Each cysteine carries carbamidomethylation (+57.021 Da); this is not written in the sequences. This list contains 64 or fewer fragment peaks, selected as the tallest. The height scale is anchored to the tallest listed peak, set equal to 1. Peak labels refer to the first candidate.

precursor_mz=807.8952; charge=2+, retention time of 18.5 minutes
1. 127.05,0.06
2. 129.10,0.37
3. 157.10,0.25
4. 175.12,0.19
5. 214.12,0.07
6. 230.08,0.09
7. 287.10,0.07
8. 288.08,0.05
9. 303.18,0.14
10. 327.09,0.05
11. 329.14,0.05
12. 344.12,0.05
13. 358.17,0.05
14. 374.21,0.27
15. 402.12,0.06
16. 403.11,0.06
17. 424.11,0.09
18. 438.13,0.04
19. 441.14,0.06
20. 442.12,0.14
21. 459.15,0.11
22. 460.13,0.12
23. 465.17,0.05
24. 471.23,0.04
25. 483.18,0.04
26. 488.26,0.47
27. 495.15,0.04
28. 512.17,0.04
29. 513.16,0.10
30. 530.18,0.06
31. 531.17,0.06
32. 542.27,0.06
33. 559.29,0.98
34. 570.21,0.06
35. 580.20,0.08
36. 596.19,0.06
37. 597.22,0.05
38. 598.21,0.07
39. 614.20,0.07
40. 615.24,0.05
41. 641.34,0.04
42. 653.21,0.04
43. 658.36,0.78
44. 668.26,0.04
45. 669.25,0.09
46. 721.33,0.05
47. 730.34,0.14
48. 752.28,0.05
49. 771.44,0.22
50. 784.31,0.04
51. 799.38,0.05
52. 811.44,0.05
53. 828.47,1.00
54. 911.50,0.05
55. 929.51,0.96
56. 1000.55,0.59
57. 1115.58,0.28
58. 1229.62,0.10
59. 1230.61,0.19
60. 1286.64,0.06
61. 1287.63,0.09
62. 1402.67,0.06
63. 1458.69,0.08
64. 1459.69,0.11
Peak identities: 129.10 a2 | 157.10 b2 | 175.12 y1 | 214.12 b3 | 230.08 int. ND | 287.10 int. N(+0.98)GN | 303.18 y2 | 329.14 b4 | 344.12 int. GN(+0.98)GN | 374.21 y3 | 402.12 int. N(+0.98)GND | 471.23 y4-NH3 | 483.18 b6-NH3 | 488.26 y4 | 542.27 y5-NH3 | 559.29 y5 | 597.22 b7-H2O | 598.21 b7-NH3 | 615.24 b7 | 641.34 y6-NH3 | 658.36 y6 | 668.26 b8-H2O | 669.25 b8-NH3 | 721.33 y15-NH3^2 | 771.44 y7 | 799.38 prec-NH3^2 | 811.44 y8-NH3 | 828.47 y8 | 911.50 y9-H2O | 929.51 y9 | 1000.55 y10 | 1115.58 y11 | 1229.62 y12 | 1286.64 y13 | 1287.63 y13 iso1 | 1458.69 y15 | 1459.69 y15 iso1
Leading candidate: GVGN(+0.98)GNDATGLVANAQR
Est. probability: 0.99
Theoretical neutral mass: 1613.7758 Da
Mass error: +0.1 ppm
Explained intensity: 80%
Backbone bonds with an ion: 15 of 16
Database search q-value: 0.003

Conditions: Sample conditions: material: biological traces on historical clothing; extract: SDS-PAGE single band, trypsin digest. Proteins were proteolysed with trypsin. Instrument for these spectra: Orbitrap Astral.